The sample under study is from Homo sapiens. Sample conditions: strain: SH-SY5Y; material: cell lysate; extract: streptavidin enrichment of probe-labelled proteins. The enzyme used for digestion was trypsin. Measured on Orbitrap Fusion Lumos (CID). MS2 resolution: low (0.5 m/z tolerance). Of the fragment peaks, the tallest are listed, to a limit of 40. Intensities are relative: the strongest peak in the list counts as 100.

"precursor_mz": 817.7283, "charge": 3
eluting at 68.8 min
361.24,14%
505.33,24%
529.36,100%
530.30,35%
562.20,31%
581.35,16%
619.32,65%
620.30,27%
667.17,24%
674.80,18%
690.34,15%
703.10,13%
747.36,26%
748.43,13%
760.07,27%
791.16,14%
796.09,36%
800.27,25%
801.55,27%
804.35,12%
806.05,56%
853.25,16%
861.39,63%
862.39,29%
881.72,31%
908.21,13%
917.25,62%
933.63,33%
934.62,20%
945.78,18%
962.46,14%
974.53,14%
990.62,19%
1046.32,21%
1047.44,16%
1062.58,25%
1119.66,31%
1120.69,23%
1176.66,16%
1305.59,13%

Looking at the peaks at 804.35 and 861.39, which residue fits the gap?
The two peaks differ by 57.04; this matches glycine (G), residue mass 57.02.

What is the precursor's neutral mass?
First m/z − 1.00728, then × 3: 2450.163 Da.

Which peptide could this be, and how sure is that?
{"(tmt)-LGEPPPLGEGGGGGGEGGGAGGGSGER": "99%"}

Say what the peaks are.
y3 361.24 | y5 505.33 | b3 529.36 | b3 13C 530.30 | y6 562.20 | y15²⁺ 581.35 | y7 619.32 | y7 13C 620.30 | y18²⁺ 667.17 | b13²⁺ 674.80 | y8 690.34 | b14²⁺ 703.10 | y9 747.36 | y9 13C 748.43 | y20²⁺ 760.07 | b16²⁺ 796.09 | y10 804.35 | b18²⁺ 853.25 | y11 861.39 | y11 13C 862.39 | b19²⁺ 881.72 | b20-H2O²⁺ 908.21 | b20²⁺ 917.25 | b7 933.63 | b7 13C 934.62 | b21²⁺ 945.78 | b8 990.62 | b9 1119.66 | b9 13C 1120.69 | b10 1176.66

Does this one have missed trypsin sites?
The peptide contains none.

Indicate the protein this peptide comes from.
Microtubule cross-linking factor 3 (MTCL3, Q5TF21), residues 157 to 183.

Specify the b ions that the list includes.
b3, b7, b8, b9, b10, b13, b14, b16, b18, b19, b20 and b21.

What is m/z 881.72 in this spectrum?
The m/z 881.72 peak is b19²⁺, meaning the first 19 residues (LGEPPPLGEGGGGGGEGGG), charge 2+.